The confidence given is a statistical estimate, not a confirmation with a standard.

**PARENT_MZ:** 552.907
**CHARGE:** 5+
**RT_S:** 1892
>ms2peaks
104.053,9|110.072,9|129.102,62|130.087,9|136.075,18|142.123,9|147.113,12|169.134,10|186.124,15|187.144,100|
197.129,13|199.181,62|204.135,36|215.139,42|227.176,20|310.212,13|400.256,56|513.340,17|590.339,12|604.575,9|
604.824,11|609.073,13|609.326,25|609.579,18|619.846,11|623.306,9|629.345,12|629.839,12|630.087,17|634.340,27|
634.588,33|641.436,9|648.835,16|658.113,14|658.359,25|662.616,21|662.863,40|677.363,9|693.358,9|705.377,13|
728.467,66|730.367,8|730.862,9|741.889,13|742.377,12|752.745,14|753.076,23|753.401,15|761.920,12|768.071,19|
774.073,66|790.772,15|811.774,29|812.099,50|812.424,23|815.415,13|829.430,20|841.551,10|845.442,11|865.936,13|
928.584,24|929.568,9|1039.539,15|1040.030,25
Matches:
1. ILTLGGKPLHTFEDYM(+15.99)SISKLPVGK 0.99
Cleavages seen: 16 of 24; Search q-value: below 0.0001; Protein's organism: Cellulophaga lytica
Matched peaks: 104.053 -> immonium M; 110.072 -> immonium H; 129.102 -> y1-H2O+; 130.087 -> y1-NH3+; 136.075 -> immonium Y; 147.113 -> y1+; 169.134 -> internal-PV-CO; 186.124 -> y2-H2O+; 187.144 -> internal-LT-CO; 197.129 -> internal-PV; 199.181 -> a2+; 204.135 -> y2+; 215.139 -> internal-LT; 227.176 -> b2+; 310.212 -> b3-H2O+; 400.256 -> y4+; 513.340 -> y5+; 619.846 -> y11++; 641.436 -> y6+; 677.363 -> y12++; 693.358 -> y18+++; 728.467 -> y7+; 753.401 -> b14-NH3++; 761.920 -> b14++; 774.073 -> y21+++; 811.774 -> y22+++; 815.415 -> y14++; 841.551 -> y8+; 845.442 -> y23+++; 865.936 -> y15++; 928.584 -> y9+; 1039.539 -> y18++

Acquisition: Organisms in this study: Cellulophaga lytica and Pseudosulfitobacter pseudonitzschiae. Conditions of this sample: material: cells from agar colonies; medium: RMAR agar (1.2% agar). Protein cleavage by trypsin. MS/MS on Orbitrap Exploris 480, fragmentation by HCD.